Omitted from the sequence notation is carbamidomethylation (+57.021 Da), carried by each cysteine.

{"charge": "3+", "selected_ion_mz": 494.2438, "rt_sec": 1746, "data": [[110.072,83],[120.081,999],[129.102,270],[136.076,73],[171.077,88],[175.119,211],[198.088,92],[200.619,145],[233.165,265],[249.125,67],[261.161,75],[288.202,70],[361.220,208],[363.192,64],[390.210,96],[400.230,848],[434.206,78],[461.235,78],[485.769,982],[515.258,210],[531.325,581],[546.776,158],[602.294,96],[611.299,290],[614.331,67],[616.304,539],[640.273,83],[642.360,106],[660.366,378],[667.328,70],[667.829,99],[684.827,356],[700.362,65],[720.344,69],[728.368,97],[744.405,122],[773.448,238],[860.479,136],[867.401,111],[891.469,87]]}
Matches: {"FPEHELNVDPQR": 0.99}
Mods: none
Molecular formula: C65H97N19O21
Monoisotopic mass: 1479.7106 Da
Error: -0.7 ppm
Cleavages seen: 7 of 11
Protein match: Hypoxia up-regulated protein 1 (Hyou1, Q63617)
Precursor neutral mass: 1479.710 Da
Fragment ions: imm(H) = 110.072; imm(F) = 120.081; y1+ = 175.119; y3++ = 200.619; y4-H2O++ = 249.125; y3+ = 400.230; b7++ = 434.206; y4+ = 515.258; y5+ = 614.331; b5+ = 640.273; y11++ = 667.328; y11++ isotope = 667.829; y6+ = 728.368; b7+ = 867.401
Likely also present: QSLEGLSVR (2+, m/z 494.77): y3+ = 361.220; y5+ = 531.325; y6+ = 660.366; y7+ = 773.448; y8+ = 860.479

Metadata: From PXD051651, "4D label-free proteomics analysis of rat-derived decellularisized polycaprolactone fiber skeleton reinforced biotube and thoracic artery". Derived from Rattus norvegicus. Sample conditions: material: decellularized polycaprolactone fiber reinforced biotube. Proteins were cut into peptides with trypsin. Measured on Orbitrap Fusion (HCD).